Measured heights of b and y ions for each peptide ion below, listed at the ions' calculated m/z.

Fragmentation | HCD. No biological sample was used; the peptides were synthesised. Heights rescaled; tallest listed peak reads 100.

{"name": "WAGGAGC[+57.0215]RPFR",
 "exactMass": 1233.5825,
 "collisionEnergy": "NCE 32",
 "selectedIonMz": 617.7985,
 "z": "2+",
 "peaks": [[175.119, 100, "y1"], [258.124, 50, "b2"], [315.145, 15, "b3"], [372.167, 5, "b4"], [396.700, 8, "y6(2+)"], [419.240, 97, "y3"], [432.219, 6, "y7(2+)"], [443.204, 13, "b5"], [460.730, 11, "y8(2+)"], [489.240, 58, "y9(2+)"], [524.759, 76, "y10(2+)"], [575.341, 10, "y4"], [735.372, 6, "y5"], [792.393, 6, "y6"], [816.357, 45, "b8"], [920.452, 5, "y8"], [977.473, 42, "y9"], [1048.510, 24, "y10"], [1060.478, 52, "b10"]]}

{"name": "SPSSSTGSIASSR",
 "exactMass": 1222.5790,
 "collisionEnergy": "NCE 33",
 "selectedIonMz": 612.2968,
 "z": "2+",
 "peaks": [[175.119, 9, "y1"], [185.092, 100, "b2"], [262.151, 8, "y2"], [272.124, 37, "b3"], [349.183, 21, "y3"], [359.156, 19, "b4"], [420.220, 38, "y4"], [433.222, 2, "y9(2+)"], [446.188, 7, "b5"], [520.254, 2, "y11(2+)"], [533.304, 18, "y5"], [547.236, 3, "b6"], [568.781, 73, "y12(2+)"], [604.257, 2, "b7"], [620.336, 26, "y6"], [677.358, 89, "y7"], [691.289, 1, "b8"], [778.405, 74, "y8"], [804.373, 1, "b9"], [865.437, 74, "y9"], [875.411, 1, "b10"], [952.469, 69, "y10"], [1039.501, 85, "y11"], [1049.475, 3, "b12"], [1136.554, 2, "y12"]]}

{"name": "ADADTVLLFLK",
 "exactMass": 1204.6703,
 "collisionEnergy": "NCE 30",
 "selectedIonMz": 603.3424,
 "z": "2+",
 "peaks": [[147.113, 21, "y1"], [187.071, 100, "b2"], [258.108, 24, "b3"], [260.197, 25, "y2"], [373.135, 14, "b4"], [407.265, 41, "y3"], [474.183, 9, "b5"], [520.349, 40, "y4"], [573.251, 4, "b6"], [633.433, 68, "y5"], [686.336, 1, "b7"], [732.502, 49, "y6"], [833.549, 61, "y7"], [948.576, 62, "y8"], [1019.614, 70, "y9"], [1134.641, 15, "y10"]]}

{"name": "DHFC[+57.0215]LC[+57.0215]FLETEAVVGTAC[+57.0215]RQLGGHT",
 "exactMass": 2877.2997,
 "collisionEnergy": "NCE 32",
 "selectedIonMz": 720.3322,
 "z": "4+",
 "peaks": [[120.066, 11, "y1"], [129.066, 2, "y2(2+)"], [253.093, 25, "b2"], [257.124, 19, "y2"], [314.146, 9, "y3"], [337.142, 7, "b5(2+)"], [371.167, 23, "y4"], [400.162, 16, "b3"], [417.157, 15, "b6(2+)"], [484.251, 7, "y5"], [490.691, 26, "b7(2+)"], [500.243, 7, "y9(2+)"], [547.233, 15, "b8(2+)"], [550.767, 13, "y10(2+)"], [560.192, 24, "b4"], [579.278, 89, "y11(2+)"], [611.755, 8, "b9(2+)"], [628.812, 100, "y12(2+)"], [662.278, 7, "b10(2+)"], [673.276, 35, "b5"], [678.346, 52, "y13(2+)"], [713.865, 88, "y14(2+)"], [768.411, 5, "y7"], [778.386, 35, "y15(2+)"], [828.910, 44, "y16(2+)"], [833.307, 56, "b6"], [893.431, 33, "y17(2+)"], [928.442, 7, "y8"], [949.973, 15, "y18(2+)"], [980.375, 62, "b7"], [999.479, 7, "y9"], [1023.507, 4, "y19(2+)"], [1093.459, 24, "b8"], [1100.527, 6, "y10"], [1157.548, 26, "y11"], [1222.502, 12, "b9"], [1256.616, 14, "y12"]]}

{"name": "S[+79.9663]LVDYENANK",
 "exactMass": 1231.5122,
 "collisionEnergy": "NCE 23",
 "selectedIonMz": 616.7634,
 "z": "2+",
 "peaks": [[147.113, 3, "y1"], [261.156, 7, "y2"], [281.090, 11, "b2"], [332.193, 4, "y3"], [380.158, 36, "b3"], [446.236, 10, "y4"], [476.722, 16, "y8(2+)"], [495.185, 4, "b4"], [575.278, 18, "y5"], [658.248, 2, "b5"], [738.342, 26, "y6"], [853.369, 100, "y7"], [952.437, 38, "y8"], [1065.521, 2, "y9"]]}

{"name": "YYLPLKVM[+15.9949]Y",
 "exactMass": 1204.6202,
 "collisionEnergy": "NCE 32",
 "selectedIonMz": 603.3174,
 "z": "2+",
 "peaks": [[182.081, 5, "y1"], [327.134, 79, "b2"], [329.117, 8, "y2"], [383.712, 28, "y6(2+)"], [428.185, 6, "y3"], [440.254, 3, "y7(2+)"], [556.280, 19, "y4"], [669.364, 10, "y5"], [766.417, 100, "y6"], [877.518, 2, "b7"], [879.501, 28, "y7"], [1024.554, 2, "b8"], [1042.564, 3, "y8"]]}

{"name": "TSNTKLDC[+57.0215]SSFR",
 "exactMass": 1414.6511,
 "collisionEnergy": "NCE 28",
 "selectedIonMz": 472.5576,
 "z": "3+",
 "peaks": [[175.119, 4, "y1"], [189.087, 28, "b2"], [303.130, 2, "b3"], [322.187, 4, "y2"], [328.645, 3, "y5(2+)"], [386.158, 2, "y6(2+)"], [404.178, 2, "b4"], [409.219, 13, "y3"], [496.251, 21, "y4"], [506.748, 23, "y8(2+)"], [557.271, 34, "y9(2+)"], [614.293, 100, "y10(2+)"], [656.282, 19, "y5"], [657.809, 81, "y11(2+)"], [760.384, 2, "b7"], [771.309, 23, "y6"], [884.393, 29, "y7"], [1012.488, 6, "y8"]]}

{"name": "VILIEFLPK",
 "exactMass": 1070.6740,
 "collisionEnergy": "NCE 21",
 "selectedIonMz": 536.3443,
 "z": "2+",
 "peaks": [[147.113, 4, "y1"], [213.160, 54, "b2"], [244.166, 13, "y2"], [326.244, 17, "b3"], [357.250, 4, "y3"], [430.268, 5, "y7(2+)"], [439.328, 12, "b4"], [504.318, 24, "y4"], [568.370, 7, "b5"], [633.361, 20, "y5"], [715.439, 5, "b6"], [746.445, 25, "y6"], [828.523, 6, "b7"], [859.529, 100, "y7"], [972.613, 3, "y8"]]}

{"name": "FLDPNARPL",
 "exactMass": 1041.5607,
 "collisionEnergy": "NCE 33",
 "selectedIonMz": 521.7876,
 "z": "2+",
 "peaks": [[229.155, 4, "y2"], [261.160, 14, "b2"], [334.198, 18, "y6(2+)"], [376.187, 9, "b3"], [385.256, 2, "y3"], [391.711, 2, "y7(2+)"], [456.293, 6, "y4"], [570.336, 10, "y5"], [667.389, 100, "y6"], [782.416, 31, "y7"], [895.500, 4, "y8"]]}

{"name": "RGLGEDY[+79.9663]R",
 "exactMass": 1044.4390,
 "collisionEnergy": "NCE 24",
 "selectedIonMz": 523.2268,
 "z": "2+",
 "peaks": [[175.119, 3, "y1"], [214.130, 3, "b2"], [327.214, 3, "b3"], [418.149, 100, "y2"], [513.278, 4, "b5"], [533.176, 3, "y3"], [628.305, 97, "b6"], [719.240, 3, "y5"], [832.324, 4, "y6"], [871.335, 3, "b7"], [889.345, 4, "y7"]]}

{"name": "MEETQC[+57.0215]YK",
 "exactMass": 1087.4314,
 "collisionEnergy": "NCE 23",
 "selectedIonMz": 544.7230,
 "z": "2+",
 "peaks": [[147.113, 5, "y1"], [261.090, 71, "b2"], [310.176, 4, "y2"], [390.133, 14, "b3"], [414.681, 3, "y6(2+)"], [470.207, 13, "y3"], [479.203, 5, "y7(2+)"], [491.181, 4, "b4"], [598.265, 9, "y4"], [619.239, 3, "b5"], [699.313, 28, "y5"], [779.270, 1, "b6"], [828.356, 100, "y6"], [942.333, 3, "b7"], [957.398, 40, "y7"]]}

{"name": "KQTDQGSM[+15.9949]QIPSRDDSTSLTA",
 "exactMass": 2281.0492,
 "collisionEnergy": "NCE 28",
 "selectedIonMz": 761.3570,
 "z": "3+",
 "peaks": [[191.103, 100, "y2"], [446.695, 8, "b8(2+)"], [473.235, 10, "b4"], [510.724, 31, "b9(2+)"], [567.266, 33, "b10(2+)"], [575.273, 8, "y11(2+)"], [745.348, 8, "b7"], [852.386, 12, "b15(2+)"], [892.383, 10, "b8"], [895.902, 12, "b16(2+)"], [946.426, 25, "b17(2+)"], [989.942, 96, "b18(2+)"], [1020.441, 21, "b9"], [1046.484, 96, "b19(2+)"], [1133.526, 12, "b10"], [1149.538, 27, "y11"]]}